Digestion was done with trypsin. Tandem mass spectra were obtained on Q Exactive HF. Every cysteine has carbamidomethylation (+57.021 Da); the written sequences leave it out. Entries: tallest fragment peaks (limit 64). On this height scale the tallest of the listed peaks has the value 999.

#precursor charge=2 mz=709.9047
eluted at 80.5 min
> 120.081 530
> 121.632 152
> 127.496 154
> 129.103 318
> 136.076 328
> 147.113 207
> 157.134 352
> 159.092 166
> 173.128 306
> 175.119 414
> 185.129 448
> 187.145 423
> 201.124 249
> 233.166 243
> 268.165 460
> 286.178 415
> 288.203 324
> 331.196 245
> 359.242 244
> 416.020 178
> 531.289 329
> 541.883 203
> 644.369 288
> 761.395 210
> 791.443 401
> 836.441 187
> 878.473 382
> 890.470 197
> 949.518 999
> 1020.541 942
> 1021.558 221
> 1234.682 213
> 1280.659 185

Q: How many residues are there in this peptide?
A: The peptide is 14 residues long.

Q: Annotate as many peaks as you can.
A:
* 175.119 = y1
* 359.242 = y3
* 531.289 = y5
* 644.369 = y6
* 791.443 = y7
* 878.473 = y8
* 949.518 = y9
* 1020.541 = y10
* 1234.682 = y12
* 185.129 = b2
* 286.178 = b3
* 268.165 = b3-H2O
* 157.134 = a2
* 120.081 = imm(F)

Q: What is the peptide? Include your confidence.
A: IATLAASFIGDLAR [0.99]

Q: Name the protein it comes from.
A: Phosphoacetylglucosamine mutase (ASPBRDRAFT_629961, A0A1L9UG57), residues 311 to 324.

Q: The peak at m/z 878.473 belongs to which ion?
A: mz=878.473; ion=y8; description=the last 8 residues (SFIGDLAR), charge 1+

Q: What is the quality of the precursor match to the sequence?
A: The m/z calculates to 709.9037, so the error is +1.4 ppm.

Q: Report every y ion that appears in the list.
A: y1, y3, y5, y6, y7, y8, y9, y10 and y12.